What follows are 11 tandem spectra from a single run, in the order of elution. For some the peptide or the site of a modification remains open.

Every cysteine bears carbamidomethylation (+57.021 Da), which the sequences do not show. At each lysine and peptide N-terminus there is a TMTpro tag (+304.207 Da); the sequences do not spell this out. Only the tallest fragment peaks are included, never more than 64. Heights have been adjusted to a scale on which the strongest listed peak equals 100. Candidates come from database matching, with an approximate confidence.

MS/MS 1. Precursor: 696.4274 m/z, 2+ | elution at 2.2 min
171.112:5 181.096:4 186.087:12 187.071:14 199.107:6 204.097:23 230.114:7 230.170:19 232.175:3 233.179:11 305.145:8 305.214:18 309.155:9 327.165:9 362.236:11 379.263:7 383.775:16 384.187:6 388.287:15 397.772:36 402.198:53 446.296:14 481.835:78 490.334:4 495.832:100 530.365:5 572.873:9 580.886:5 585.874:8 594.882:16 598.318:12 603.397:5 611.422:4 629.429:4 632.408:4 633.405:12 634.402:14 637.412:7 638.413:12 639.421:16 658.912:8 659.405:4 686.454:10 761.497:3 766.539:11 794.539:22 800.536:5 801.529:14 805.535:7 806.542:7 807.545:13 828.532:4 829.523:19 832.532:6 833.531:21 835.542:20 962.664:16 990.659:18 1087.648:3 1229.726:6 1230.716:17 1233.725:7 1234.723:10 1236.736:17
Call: GKPVPTQG
How sure: very high
Also possible: nothing close
Elemental formula: C50[13C]14H108N12[15N]4O17
Monoisotopic mass: 1390.8429 Da
Bond coverage: 6 of 7
Observed mass: 1390.840 Da
Annotation: 204.10: y2, 305.15: y3, 402.20: y4, 598.32: y6, 362.24: b1, 794.54: b2, 990.66: b4, 495.83: b4++, 594.88: b6++, 658.91: b7++, 186.09: y2-H2O, 187.07: y2-NH3, 384.19: y4-H2O, 585.87: b6-H2O++, 766.54: a2, 962.66: a4, 309.16: internal PTQ-H2O, 327.17: internal PTQ, 629.43: internal KPV, 305.21: cleaved tag

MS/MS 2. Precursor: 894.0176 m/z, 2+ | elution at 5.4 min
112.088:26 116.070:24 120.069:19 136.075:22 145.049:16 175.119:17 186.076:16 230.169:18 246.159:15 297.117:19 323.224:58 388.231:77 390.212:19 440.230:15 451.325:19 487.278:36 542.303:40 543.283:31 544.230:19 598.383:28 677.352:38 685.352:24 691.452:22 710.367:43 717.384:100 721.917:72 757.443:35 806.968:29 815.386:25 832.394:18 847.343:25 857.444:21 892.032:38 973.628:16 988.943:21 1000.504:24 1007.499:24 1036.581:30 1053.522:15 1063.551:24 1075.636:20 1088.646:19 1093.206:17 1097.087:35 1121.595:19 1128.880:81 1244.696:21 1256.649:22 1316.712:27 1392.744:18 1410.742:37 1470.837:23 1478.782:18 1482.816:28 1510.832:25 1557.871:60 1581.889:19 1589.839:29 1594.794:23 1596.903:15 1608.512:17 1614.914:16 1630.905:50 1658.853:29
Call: KFADLTDAAAR
How sure: very high
Also possible: nothing close
Elemental formula: C67[13C]14H133N17[15N]4O23
Monoisotopic mass: 1786.0234 Da
Bond coverage: 5 of 10
Observed mass: 1786.021 Da
Annotation: 175.12: y1, 246.16: y2, 388.23: y4, 717.38: y7, 1470.84: b8, 806.97: b10++, 815.39: y8-NH3, 112.09: immonium R-NH3

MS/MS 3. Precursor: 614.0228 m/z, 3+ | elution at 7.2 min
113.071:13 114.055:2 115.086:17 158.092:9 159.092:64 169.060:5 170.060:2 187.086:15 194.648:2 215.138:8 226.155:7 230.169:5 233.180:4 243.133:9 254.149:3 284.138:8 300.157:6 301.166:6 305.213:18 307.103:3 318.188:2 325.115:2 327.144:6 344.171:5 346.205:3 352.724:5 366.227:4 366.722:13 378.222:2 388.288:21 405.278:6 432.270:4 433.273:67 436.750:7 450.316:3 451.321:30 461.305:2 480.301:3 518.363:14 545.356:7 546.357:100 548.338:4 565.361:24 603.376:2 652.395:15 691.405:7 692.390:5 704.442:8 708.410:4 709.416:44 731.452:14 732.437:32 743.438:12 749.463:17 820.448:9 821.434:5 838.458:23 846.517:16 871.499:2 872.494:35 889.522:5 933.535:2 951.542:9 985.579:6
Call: Q[+0.9840]IWRIEGSNK
How sure: low
Also possible: QIWRIEGSNK as its M+1 isotope, low
The 1 Da shift has two readings: isotope or deamidation.
Observed mass: 1839.047 Da
Annotation (best match): 451.32: y1, 565.36: y2, 652.40: y3, 709.42: y4, 838.46: y5, 951.54: y6, 889.52: b4, 548.34: y2-NH3, 318.19: y3-NH3++, 691.41: y4-H2O, 692.39: y4-NH3, 346.21: y4-H2O++, 820.45: y5-H2O, 821.43: y5-NH3, 933.54: y6-H2O, 872.49: b4-NH3, 436.75: b4-NH3++, 985.58: b5-NH3, 300.16: internal IEG, 159.09: immonium W, 305.21: cleaved tag

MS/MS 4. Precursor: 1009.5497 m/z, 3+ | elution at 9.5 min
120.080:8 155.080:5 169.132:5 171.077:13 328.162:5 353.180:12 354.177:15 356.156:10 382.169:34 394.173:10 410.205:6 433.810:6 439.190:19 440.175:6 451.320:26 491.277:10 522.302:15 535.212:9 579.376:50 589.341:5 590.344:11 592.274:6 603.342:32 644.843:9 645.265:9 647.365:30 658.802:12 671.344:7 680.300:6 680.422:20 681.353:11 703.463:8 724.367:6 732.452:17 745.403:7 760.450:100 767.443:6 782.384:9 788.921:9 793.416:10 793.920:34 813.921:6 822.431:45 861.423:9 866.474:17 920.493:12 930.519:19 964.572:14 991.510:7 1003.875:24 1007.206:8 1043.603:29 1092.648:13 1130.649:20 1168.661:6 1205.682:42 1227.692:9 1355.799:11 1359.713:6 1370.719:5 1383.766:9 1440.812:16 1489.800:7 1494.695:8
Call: GEVGLP[+15.9949]GLSGPVGPP[+15.9949]GNP[+15.9949]GANGLTGAK
How sure: moderate
Also possible: nothing close
Observed mass: 3025.627 Da
Annotation: 451.32: y1, 579.38: y3, 680.42: y4, 964.57: y7, 1205.68: y10, 603.34: y10++, 1489.80: y13, 745.40: y13++, 793.92: y14++, 822.43: y15++, 920.49: y17++, 491.28: b2, 590.34: b3, 647.37: b4, 760.45: b5, 930.52: b7, 1043.60: b8, 1130.65: b9, 1383.77: b12, 1440.81: b13, 1359.71: y12-NH3, 813.92: y15-NH3++, 732.45: a5, 1003.88: parent-NH3+++, 155.08: internal GP, 171.08: internal P[+15.9949]G, 356.16: internal NP[+15.9949]GA, 382.17: internal PP[+15.9949]GN

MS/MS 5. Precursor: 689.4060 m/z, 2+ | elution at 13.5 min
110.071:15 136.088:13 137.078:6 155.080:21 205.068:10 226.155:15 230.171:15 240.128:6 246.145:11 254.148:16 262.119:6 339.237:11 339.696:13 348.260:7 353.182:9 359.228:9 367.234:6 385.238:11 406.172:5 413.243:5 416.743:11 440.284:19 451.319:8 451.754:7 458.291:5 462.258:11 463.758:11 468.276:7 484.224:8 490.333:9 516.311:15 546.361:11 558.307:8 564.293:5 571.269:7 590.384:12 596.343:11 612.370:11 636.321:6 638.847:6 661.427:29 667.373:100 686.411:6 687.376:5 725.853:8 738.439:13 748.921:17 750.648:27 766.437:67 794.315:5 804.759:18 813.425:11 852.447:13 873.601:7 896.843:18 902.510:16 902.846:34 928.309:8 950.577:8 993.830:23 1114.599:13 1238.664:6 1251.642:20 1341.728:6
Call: YGAAVPGVLGGL
How sure: very high
Also possible: nothing close
Elemental formula: C58[13C]7H105N13[15N]2O17
Monoisotopic mass: 1376.7988 Da
Bond coverage: 7 of 11
Observed mass: 1376.797 Da
Annotation: 246.15: y3, 359.23: y4, 458.29: y5, 612.37: y7, 468.28: b1, 596.34: b3, 667.37: b4, 766.44: b5, 902.51: b7-H2O, 440.28: a1, 254.15: internal VPG, 367.23: internal PGVL

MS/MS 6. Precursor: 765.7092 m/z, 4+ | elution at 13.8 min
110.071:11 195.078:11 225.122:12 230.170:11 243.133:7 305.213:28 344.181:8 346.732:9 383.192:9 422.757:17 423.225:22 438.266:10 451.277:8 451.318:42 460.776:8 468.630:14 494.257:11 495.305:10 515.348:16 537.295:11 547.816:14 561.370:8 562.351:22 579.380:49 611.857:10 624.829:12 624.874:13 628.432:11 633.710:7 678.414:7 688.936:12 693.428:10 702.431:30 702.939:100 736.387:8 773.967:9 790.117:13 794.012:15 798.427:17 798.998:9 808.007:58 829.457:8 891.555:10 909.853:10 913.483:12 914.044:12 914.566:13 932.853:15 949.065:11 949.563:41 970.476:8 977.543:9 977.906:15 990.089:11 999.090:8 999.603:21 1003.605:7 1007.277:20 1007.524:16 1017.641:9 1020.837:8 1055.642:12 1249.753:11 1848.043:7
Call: PLLESQKPLPDAVLEELQK
How sure: very high
Also possible: nothing close
Elemental formula: C121[13C]21H238N26[15N]6O40
Monoisotopic mass: 3058.8100 Da
Bond coverage: 11 of 18
Observed mass: 3058.808 Da
Annotation: 451.32: y1, 579.38: y2, 346.73: y3++, 515.35: b2, 628.43: b3, 702.94: b7++, 808.01: b9++, 914.04: b11++, 949.56: b12++, 999.09: b13++, 1055.64: b14++, 561.37: y2-H2O, 562.35: y2-NH3, 799.00: b9-H2O++, 990.09: b13-H2O++, 383.19: internal PDAV, 423.23: internal PLPD, 494.26: internal PLPDA, 305.21: cleaved tag

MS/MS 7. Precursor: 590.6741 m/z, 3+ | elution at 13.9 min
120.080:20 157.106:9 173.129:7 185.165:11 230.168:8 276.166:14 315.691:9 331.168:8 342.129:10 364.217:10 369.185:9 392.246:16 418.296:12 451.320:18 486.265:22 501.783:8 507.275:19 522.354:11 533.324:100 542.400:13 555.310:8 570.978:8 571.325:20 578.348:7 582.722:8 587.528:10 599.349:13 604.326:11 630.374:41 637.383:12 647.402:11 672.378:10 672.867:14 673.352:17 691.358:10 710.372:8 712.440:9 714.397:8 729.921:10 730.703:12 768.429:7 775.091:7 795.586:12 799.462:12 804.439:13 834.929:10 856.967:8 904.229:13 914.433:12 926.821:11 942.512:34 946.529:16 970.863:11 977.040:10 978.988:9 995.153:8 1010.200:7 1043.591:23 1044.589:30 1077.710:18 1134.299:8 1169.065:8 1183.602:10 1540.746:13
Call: LDPPPFSLIVE[-18.0106]TR
How sure: moderate
Also possible: LDPPPFSLIVET[-18.0106]R, very low
Positional isomers that this scan does not fully resolve.
Observed mass: 1769.000 Da
Annotation (best match): 276.17: y2, 486.27: y4, 599.35: y5, 712.44: y6, 799.46: y7, 946.53: y8, 1043.59: y9, 418.30: b1, 533.32: b2, 630.37: b3, 369.19: y3-H2O, 120.08: immonium F, 1044.59: y9 isotope

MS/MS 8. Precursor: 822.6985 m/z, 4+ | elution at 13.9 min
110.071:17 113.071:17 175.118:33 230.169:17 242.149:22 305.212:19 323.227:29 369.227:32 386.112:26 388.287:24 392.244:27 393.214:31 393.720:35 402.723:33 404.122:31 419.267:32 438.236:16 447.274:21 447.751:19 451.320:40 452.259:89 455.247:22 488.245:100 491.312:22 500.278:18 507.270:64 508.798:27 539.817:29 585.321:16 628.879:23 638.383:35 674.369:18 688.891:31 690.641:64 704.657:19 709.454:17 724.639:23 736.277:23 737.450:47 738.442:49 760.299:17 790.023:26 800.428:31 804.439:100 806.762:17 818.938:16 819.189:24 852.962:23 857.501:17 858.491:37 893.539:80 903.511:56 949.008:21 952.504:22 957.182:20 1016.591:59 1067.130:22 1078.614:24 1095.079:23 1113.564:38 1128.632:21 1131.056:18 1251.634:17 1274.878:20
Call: SVFVVGVADVDYNELANIASKPSER
How sure: high
Also possible: nothing close
Elemental formula: C134[13C]14H237N33[15N]4O46
Monoisotopic mass: 3286.7695 Da
Bond coverage: 9 of 24
Observed mass: 3286.765 Da
Annotation: 175.12: y1, 488.25: y4, 1078.61: y7, 539.82: y7++, 688.89: y10++, 392.24: b1, 491.31: b2, 638.38: b3, 737.45: b4, 893.54: b6, 903.51: y5-NH3, 452.26: y5-NH3++, 709.45: a4, 305.21: cleaved tag

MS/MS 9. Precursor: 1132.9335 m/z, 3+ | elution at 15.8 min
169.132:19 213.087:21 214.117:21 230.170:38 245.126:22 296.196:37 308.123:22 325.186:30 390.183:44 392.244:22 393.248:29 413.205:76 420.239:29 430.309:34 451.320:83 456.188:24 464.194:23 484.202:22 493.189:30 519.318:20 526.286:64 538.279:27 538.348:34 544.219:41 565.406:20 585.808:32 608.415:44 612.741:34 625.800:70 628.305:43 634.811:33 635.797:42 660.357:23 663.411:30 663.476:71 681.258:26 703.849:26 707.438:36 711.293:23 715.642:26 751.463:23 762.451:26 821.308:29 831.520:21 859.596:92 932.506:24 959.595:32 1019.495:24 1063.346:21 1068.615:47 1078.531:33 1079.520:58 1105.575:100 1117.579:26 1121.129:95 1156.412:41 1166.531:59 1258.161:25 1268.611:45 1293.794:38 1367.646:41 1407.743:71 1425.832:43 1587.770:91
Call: SM[+15.9949]GVISDGNSYGVPDDLLYSFPVVIK
How sure: low
Also possible: nothing close
Observed mass: 3395.779 Da
Annotation: 451.32: y1, 663.48: y3, 859.60: y5, 392.24: b1, 1268.61: b10, 1587.77: b13, 538.35: y7-H2O++, 1117.58: b9-CH4SO

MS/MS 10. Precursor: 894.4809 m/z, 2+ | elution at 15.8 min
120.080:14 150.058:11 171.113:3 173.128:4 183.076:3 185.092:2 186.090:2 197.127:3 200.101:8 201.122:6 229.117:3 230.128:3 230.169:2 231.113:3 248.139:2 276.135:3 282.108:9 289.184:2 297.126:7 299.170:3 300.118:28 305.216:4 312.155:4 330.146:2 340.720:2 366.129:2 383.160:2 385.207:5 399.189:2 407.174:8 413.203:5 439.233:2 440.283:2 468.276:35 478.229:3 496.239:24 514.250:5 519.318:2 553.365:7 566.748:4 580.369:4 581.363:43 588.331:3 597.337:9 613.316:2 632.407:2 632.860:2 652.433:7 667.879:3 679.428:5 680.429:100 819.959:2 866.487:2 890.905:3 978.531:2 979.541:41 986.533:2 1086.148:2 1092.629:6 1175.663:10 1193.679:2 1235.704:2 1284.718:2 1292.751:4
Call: YLVPSDITVAQFM
How sure: very high
Also possible: nothing close
Elemental formula: C77[13C]7H131N15[15N]2O23S
Monoisotopic mass: 1786.9500 Da
Bond coverage: 9 of 12
Observed mass: 1786.947 Da
Annotation: 150.06: y1, 297.13: y2, 468.28: b1, 581.36: b2, 680.43: b3, 979.54: b6, 1092.63: b7, 1193.68: b8, 1292.75: b9, 407.17: y3-H2O, 1175.66: b8-H2O, 440.28: a1, 553.37: a2, 652.43: a3, 171.11: internal VA, 173.13: internal TV-CO, 185.09: internal PS, 197.13: internal VP, 200.10: internal AQ, 201.12: internal TV, 229.12: internal DI, 248.14: internal QF-CO, 276.14: internal QF, 282.11: internal PSD-H2O, 299.17: internal VAQ, 300.12: internal PSD, 399.19: internal VPSD, 413.20: internal PSDI, 514.25: internal PSDIT, 613.32: internal PSDITV, 120.08: immonium F, 305.22: cleaved tag

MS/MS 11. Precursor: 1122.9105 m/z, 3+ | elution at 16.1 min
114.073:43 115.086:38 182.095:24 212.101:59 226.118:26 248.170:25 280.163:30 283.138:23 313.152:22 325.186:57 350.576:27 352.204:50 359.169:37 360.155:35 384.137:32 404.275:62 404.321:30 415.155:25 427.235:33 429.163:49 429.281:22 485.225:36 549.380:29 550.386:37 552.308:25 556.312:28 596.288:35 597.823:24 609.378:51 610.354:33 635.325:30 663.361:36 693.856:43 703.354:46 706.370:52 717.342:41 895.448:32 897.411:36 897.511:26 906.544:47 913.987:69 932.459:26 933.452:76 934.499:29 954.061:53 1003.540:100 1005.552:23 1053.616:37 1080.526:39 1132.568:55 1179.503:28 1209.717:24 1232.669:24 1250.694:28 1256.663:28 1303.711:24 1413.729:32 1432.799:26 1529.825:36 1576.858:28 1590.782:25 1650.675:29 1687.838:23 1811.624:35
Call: VNNADDFPNLFRQ[+0.9840]VQAEVPGSPIFVMR as its M+1 isotope
How sure: very low
Also possible: VNNADDFPN[+0.9840]LFRQVQAEVPGSPIFVMR as its M+1 isotope, very low; VNNADDFPNLFRQVQ[+0.9840]AEVPGSPIFVMR as its M+1 isotope, very low
Observed mass: 3365.710 Da (M+1 peak)
Annotation (best match): 1003.54: y9, 1529.83: y14, 404.28: b1, 933.45: b6, 1080.53: b7, 1132.57: b17++, 1413.73: y13-NH3

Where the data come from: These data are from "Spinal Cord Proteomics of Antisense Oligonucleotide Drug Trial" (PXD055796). organism=Homo sapiens. Sample conditions: run type: fraction series; material: spinal cord tissue; extract: high-pH reversed-phase peptide fraction; fraction: 05. Digestion was done with trypsin. Fragmentation was carried out by HCD, with Orbitrap Astral as the instrument.